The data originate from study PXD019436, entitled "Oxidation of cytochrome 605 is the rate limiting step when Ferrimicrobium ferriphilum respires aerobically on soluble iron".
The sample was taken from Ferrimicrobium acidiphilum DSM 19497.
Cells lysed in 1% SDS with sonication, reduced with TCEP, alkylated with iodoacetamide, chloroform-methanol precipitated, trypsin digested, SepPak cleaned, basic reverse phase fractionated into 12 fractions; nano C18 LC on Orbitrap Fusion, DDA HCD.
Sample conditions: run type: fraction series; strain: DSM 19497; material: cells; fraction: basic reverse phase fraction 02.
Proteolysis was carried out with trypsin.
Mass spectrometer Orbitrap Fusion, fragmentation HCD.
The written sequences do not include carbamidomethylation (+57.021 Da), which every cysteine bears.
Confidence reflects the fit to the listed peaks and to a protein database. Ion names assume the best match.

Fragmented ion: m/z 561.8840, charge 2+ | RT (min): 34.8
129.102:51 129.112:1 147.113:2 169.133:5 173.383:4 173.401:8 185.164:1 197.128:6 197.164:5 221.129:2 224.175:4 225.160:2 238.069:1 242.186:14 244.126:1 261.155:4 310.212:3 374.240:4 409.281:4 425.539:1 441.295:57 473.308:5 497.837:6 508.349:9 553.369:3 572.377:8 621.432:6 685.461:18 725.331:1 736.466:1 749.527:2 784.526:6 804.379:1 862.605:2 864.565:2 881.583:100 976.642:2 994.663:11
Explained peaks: y8+ = 881.583, y8++ = 441.295, y1-H2O+ = 129.102, y6+ = 685.461, b2+ = 242.186, y9+ = 994.663, int. PVIVV = 508.349, y5+ = 572.377, int. PV = 197.128, int. PVIVVI = 621.432, y7+ = 784.526, y9++ = 497.837, int. PV-CO = 169.133, y4+ = 473.308, b2-H2O+ = 224.175, int. PVIV = 409.281, y2+ = 261.155, y3+ = 374.240, p-NH3++ = 553.369, int. LPV = 310.212, b8+ = 862.605, b7+ = 749.527, y1+ = 147.113, b2-NH3+ = 225.160, y2-NH3+ = 244.126
Peptide: KLPVIVVINK
Posterior probability: 99%
Mass error: -0.2 ppm | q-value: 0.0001 | Protein: Large ribosomal subunit assembly factor BipA (typA, A0A0D8FY38) | Species: Ferrimicrobium acidiphilum | Precursor neutral mass: 1121.753 Da | Residues the ladder does not order: none